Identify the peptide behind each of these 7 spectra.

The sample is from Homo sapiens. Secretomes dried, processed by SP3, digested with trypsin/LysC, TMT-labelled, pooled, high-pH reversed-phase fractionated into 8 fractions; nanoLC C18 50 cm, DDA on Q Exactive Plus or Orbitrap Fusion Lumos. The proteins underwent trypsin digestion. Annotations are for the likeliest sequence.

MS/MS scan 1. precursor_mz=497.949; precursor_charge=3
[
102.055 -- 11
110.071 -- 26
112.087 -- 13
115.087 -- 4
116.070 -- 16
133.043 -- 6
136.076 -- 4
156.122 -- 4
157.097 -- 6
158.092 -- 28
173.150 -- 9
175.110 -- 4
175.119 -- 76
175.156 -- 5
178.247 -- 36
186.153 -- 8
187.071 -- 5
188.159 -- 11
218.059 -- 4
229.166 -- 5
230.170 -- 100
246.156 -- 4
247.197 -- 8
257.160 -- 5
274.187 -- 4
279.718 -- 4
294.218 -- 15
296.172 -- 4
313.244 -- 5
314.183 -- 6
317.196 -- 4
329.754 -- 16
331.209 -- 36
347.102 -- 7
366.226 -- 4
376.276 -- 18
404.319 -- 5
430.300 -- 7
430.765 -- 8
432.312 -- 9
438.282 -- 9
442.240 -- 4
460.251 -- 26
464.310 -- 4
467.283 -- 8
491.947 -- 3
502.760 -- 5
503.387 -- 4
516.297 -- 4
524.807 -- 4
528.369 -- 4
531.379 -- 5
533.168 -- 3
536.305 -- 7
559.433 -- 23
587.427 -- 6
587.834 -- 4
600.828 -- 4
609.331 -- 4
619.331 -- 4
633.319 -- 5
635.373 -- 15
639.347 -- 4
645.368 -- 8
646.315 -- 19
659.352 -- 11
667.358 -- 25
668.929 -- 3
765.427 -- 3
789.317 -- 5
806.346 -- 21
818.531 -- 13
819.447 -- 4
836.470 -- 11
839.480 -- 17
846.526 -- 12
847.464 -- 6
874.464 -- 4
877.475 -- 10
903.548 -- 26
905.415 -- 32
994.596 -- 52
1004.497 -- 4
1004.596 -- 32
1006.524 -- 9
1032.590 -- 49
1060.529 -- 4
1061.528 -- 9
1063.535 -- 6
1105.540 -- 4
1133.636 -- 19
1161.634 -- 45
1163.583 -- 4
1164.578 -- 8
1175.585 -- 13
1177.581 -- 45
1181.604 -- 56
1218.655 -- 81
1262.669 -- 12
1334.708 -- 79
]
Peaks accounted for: y1 at 175.119, y2 at 274.187, y3 at 331.209, y4 at 460.251, y6 at 646.315, y7 at 806.346, y8 at 905.415, b1 at 587.427, b1++ at 294.218, b3 at 846.526, b4 at 903.548, b5 at 1032.590, b6 at 1161.634, b7 at 1218.655, y1-NH3 at 158.092, y2-NH3 at 257.160, y3-NH3 at 314.183, y4-H2O at 442.240, y7-NH3 at 789.317, b7-H2O++ at 600.828, a1 at 559.433, a3 at 818.531, a5 at 1004.596, a6 at 1133.636, prec-H2O+++ at 491.947, int C[+57.0215]GE at 347.102, E immonium at 102.055, R-NH3 immonium at 112.087, C(cam) immonium at 133.043, tag ion at 230.170
Rank 1: [+229.1629]-K[+229.1629]VC[+57.0215]GEEGVR
Probability correct: 99%
Chemical formula: C57[13C]8H112N16[15N]2O19S
Share of listed intensity explained: 49%
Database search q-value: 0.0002
Measured neutral mass: 1490.825 Da

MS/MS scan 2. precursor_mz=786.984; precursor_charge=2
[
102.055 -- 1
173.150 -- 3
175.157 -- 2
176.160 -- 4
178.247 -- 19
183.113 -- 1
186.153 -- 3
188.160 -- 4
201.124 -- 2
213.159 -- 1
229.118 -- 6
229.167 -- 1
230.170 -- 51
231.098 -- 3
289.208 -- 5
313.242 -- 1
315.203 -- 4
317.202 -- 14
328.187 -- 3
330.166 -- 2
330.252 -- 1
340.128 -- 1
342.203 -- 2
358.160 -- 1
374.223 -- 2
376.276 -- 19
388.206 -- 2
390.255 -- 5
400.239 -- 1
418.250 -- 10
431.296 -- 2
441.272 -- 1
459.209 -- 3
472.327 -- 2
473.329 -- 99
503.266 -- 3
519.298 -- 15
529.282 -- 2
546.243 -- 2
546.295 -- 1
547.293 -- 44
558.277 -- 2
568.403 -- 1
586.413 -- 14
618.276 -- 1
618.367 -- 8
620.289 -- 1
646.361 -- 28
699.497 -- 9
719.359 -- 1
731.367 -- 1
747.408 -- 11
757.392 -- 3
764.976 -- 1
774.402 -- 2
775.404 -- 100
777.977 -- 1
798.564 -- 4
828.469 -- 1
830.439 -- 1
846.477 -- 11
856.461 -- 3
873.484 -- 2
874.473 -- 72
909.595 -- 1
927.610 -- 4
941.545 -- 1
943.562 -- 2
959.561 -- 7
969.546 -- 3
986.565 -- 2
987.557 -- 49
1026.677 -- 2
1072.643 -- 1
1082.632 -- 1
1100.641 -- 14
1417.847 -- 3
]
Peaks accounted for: y1 at 376.276, y2 at 473.329, y3 at 586.413, y4 at 699.497, y5 at 798.564, y6 at 927.610, y7 at 1026.677, b1 at 317.202, b2 at 418.250, b3 at 547.293, b4 at 646.361, b5 at 775.404, b6 at 874.473, b7 at 987.557, b8 at 1100.641, y3-H2O at 568.403, y6-H2O at 909.595, b2-H2O at 400.239, b3-H2O at 529.282, b5-H2O at 757.392, b6-H2O at 856.461, b7-H2O at 969.546, b8-H2O at 1082.632, a1 at 289.208, a2 at 390.255, a3 at 519.298, a4 at 618.367, a5 at 747.408, a6 at 846.477, a7 at 959.561, a8 at 1072.643, prec-H2O++ at 777.977, int EV-CO at 201.124, int VL at 213.159, int EV at 229.118, int TE at 231.098, int VEV at 328.187, int TEV at 330.166, int EVL at 342.203, int EVE at 358.160, int VEVL at 441.272, int TEVE at 459.209, E immonium at 102.055, tag ion at 230.170
Rank 1: [+229.1629]-STEVEVLLPK[+229.1629]
Probability correct: 99%
Chemical formula: C66[13C]8H127N13[15N]2O21
Share of listed intensity explained: 89%
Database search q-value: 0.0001
Measured neutral mass: 1571.953 Da

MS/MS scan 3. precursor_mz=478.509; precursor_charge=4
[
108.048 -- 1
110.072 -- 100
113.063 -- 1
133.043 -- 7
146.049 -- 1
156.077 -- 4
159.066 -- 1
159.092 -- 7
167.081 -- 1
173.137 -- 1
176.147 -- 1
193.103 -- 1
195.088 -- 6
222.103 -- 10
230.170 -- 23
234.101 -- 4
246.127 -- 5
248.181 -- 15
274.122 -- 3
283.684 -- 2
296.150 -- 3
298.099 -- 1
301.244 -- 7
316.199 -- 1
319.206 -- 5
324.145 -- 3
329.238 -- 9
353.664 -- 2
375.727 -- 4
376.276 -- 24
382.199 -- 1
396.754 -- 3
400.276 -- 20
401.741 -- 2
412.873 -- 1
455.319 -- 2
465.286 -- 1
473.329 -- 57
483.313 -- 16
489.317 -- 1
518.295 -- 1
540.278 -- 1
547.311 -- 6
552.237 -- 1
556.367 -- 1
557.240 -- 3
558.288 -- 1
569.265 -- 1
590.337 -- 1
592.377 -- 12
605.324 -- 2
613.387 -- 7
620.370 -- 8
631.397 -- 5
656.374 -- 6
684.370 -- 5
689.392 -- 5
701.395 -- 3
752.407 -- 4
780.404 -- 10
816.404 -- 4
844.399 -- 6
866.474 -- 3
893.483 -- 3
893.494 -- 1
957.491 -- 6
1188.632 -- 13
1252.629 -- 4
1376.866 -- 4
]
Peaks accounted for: y1 at 376.276, y2 at 473.329, y4 at 631.397, y4++ at 316.199, b1 at 329.238, b2 at 400.276, b3 at 547.311, b4 at 684.370, b5 at 844.399, b6 at 957.491, y2-H2O at 455.319, y3-H2O at 556.367, y4-H2O at 613.387, y5-H2O++ at 375.727, y8-H2O++ at 605.324, b3-CH4SO at 483.313, b4-CH4SO at 620.370, b5-CH4SO at 780.404, b6-CH4SO at 893.483, a1 at 301.244, a4 at 656.374, a5 at 816.404, int HG at 195.088, int C[+57.0215]L-CO at 246.127, int C[+57.0215]L at 274.122, int WH-CO at 296.150, int HC[+57.0215] at 298.099, int WH at 324.145, H immonium at 110.072, C(cam) immonium at 133.043, W immonium at 159.092, tag ion at 230.170
Rank 1: [+229.1629]-VAM[+15.9949]HC[+57.0215]LWHGTPK[+229.1629]
Probability correct: 99%
Chemical formula: C80[13C]8H137N21[15N]2O20S2
Share of listed intensity explained: 76%
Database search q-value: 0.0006
Measured neutral mass: 1910.007 Da

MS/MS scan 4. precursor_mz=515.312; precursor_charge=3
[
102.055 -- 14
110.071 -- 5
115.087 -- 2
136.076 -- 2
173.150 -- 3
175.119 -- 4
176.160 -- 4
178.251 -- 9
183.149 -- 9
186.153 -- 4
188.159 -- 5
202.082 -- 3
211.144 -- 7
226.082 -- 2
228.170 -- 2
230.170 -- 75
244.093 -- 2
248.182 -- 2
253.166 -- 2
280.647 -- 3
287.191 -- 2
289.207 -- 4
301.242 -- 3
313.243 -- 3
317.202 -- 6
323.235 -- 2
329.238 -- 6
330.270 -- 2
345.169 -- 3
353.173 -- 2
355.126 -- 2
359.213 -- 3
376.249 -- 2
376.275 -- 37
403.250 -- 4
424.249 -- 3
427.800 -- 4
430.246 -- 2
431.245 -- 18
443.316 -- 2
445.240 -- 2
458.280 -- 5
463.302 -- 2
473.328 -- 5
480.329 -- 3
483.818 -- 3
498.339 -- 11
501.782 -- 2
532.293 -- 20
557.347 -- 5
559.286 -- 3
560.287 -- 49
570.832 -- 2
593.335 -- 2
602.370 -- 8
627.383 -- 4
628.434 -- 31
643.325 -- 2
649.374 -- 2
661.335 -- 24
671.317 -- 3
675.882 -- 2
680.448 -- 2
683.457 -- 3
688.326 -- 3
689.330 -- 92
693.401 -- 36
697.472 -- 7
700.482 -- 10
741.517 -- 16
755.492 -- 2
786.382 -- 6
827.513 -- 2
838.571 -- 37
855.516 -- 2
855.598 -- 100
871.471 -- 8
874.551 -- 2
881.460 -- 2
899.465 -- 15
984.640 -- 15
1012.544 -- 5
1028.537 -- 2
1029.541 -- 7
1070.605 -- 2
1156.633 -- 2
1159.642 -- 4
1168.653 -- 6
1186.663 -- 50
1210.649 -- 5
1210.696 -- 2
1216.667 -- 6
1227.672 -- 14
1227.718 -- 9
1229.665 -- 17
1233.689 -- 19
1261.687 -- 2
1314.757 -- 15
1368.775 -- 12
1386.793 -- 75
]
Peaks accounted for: y1 at 376.275, y3++ at 323.235, y5 at 855.598, y6 at 984.640, y7++ at 557.347, y8 at 1227.718, b1 at 317.202, b2 at 431.245, b3 at 560.287, b4 at 689.330, b5 at 786.382, b6 at 899.465, b7 at 1012.544, b8 at 1168.653, y3-NH3 at 628.434, y4-NH3 at 741.517, y5-NH3 at 838.571, y6-H2O++ at 483.818, y8-NH3 at 1210.696, b4-H2O at 671.317, b6-H2O at 881.460, a1 at 289.207, a2 at 403.250, a3 at 532.293, a4 at 661.335, a6 at 871.471, int PL-CO at 183.149, int PL at 211.144, int NE-H2O at 226.082, int NE at 244.093, int PLLR at 480.329, E immonium at 102.055, tag ion at 230.170
Rank 1: [+229.1629]-SNEEPLLRK[+229.1629]
Probability correct: 99%
Chemical formula: C62[13C]8H120N16[15N]2O20
Share of listed intensity explained: 59%
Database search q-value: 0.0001
Measured neutral mass: 1542.914 Da

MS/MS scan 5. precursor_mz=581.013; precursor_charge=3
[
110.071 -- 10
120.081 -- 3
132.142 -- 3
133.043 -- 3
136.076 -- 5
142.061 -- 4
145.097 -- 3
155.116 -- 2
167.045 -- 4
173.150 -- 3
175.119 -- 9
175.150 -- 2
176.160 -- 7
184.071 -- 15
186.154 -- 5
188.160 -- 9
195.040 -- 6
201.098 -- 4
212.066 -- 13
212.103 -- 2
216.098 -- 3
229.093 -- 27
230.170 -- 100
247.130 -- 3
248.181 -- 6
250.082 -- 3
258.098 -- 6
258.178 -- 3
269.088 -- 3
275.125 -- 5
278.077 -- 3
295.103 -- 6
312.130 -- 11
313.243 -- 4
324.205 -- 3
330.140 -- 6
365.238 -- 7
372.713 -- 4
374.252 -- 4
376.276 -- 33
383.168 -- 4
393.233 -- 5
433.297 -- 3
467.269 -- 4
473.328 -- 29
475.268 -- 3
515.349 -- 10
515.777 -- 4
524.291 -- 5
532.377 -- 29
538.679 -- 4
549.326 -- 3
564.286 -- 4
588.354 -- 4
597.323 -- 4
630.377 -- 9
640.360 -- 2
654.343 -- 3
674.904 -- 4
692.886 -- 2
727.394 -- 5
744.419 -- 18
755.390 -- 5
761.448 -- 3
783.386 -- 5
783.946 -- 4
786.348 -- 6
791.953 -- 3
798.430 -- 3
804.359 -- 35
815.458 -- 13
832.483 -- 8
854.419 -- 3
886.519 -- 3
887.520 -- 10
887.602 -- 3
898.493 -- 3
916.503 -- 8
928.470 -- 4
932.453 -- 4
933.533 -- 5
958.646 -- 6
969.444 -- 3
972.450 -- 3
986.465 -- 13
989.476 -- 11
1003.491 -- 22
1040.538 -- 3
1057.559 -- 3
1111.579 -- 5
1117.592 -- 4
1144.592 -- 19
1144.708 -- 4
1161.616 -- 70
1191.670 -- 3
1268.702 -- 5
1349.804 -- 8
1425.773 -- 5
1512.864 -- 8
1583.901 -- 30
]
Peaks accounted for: y1 at 376.276, y2 at 473.328, y4 at 887.602, y5 at 958.646, y7 at 1144.708, y9++ at 674.904, b1 at 393.233, b3 at 597.323, b4 at 654.343, b5 at 783.386, b6 at 854.419, b8 at 1268.702, a1 at 365.238, a5 at 755.390, F immonium at 120.081, Y immonium at 136.076, tag ion at 230.170
Rank 1: [+229.1629]-YGFGEAGK[+229.1629]PK[+229.1629]
Probability correct: 90%
Chemical formula: C73[13C]12H132N15[15N]3O20
Share of listed intensity explained: 26%
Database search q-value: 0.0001
Measured neutral mass: 1740.017 Da

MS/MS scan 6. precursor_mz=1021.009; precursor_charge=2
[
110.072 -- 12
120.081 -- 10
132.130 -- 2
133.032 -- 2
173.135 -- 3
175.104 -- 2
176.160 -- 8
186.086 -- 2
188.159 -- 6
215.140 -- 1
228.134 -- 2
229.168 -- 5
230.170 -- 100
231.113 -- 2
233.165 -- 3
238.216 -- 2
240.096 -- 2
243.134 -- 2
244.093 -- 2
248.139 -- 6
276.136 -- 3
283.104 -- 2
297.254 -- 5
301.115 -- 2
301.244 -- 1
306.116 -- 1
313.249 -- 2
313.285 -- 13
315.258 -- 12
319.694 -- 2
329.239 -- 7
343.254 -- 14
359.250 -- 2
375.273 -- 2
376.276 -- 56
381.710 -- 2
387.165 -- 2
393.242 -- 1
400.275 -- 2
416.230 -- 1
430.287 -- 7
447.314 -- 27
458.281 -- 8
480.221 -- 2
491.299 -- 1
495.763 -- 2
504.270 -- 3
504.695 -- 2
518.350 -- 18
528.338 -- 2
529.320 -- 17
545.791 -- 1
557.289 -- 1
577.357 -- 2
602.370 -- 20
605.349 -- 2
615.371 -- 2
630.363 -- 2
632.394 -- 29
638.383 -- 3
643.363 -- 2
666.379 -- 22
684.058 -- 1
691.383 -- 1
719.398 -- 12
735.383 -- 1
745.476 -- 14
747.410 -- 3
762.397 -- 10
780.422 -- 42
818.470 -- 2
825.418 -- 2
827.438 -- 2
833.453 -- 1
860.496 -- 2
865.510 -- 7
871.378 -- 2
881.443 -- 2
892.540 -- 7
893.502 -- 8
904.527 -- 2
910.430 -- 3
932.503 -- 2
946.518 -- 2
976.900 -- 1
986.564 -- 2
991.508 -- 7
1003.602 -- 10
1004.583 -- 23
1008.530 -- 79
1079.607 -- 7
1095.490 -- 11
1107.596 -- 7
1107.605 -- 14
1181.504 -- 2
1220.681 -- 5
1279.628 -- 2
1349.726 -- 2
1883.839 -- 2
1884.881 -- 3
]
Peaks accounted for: y1 at 376.276, y3 at 602.370, y4 at 762.397, y5 at 833.453, y6 at 946.518, b1 at 343.254, b2 at 430.287, b8 at 1095.490, b10 at 1279.628, y1-NH3 at 359.250, a1 at 315.258, F immonium at 120.081, tag ion at 230.170
Rank 1: [+229.1629]-LSGDC[+57.0215]FADLAC[+57.0215]PEK[+229.1629]
Probability correct: 99%
Chemical formula: C82[13C]8H143N19[15N]2O28S2
Share of listed intensity explained: 31%
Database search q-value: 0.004
Measured neutral mass: 2040.003 Da

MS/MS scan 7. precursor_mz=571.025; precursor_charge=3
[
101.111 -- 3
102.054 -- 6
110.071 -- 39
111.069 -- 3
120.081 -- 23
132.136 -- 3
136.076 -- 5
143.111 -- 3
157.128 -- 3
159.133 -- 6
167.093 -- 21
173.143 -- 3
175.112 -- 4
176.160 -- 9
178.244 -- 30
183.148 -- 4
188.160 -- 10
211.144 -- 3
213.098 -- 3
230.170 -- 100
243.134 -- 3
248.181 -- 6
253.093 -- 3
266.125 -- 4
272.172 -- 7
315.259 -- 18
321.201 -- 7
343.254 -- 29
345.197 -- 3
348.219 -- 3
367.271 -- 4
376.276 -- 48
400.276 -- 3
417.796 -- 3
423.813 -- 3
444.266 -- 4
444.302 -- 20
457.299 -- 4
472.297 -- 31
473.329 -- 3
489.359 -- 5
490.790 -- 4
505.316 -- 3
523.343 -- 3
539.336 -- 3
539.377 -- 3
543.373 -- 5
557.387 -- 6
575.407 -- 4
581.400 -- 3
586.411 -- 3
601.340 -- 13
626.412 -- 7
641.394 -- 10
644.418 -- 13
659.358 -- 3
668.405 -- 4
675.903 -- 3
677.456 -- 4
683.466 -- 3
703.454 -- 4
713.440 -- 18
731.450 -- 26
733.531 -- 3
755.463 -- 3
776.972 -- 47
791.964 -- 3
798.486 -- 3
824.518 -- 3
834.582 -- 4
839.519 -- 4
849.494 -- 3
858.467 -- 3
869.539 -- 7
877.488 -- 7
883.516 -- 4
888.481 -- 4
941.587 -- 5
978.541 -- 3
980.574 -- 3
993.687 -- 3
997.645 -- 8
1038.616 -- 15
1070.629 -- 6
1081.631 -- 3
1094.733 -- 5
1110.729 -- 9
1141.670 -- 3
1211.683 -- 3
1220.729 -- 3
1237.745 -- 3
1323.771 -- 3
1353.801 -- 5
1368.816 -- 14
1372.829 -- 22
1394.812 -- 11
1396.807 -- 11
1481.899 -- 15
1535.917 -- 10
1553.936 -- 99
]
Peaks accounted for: y1 at 376.276, y2 at 733.531, y2++ at 367.271, y3 at 834.582, y3++ at 417.796, y4 at 997.645, y5 at 1110.729, y7 at 1368.816, b1 at 343.254, b2 at 472.297, b3 at 601.340, b5 at 877.488, b6 at 978.541, b7++ at 668.405, y7-H2O++ at 675.903, a1 at 315.259, a2 at 444.302, a5 at 849.494, E immonium at 102.054, Y immonium at 136.076, tag ion at 230.170
Rank 1: [+229.1629]-LEELYTK[+229.1629]K[+229.1629]
Probability correct: 99%
Chemical formula: C71[13C]12H138N13[15N]3O21
Share of listed intensity explained: 34%
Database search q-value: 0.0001
Measured neutral mass: 1710.053 Da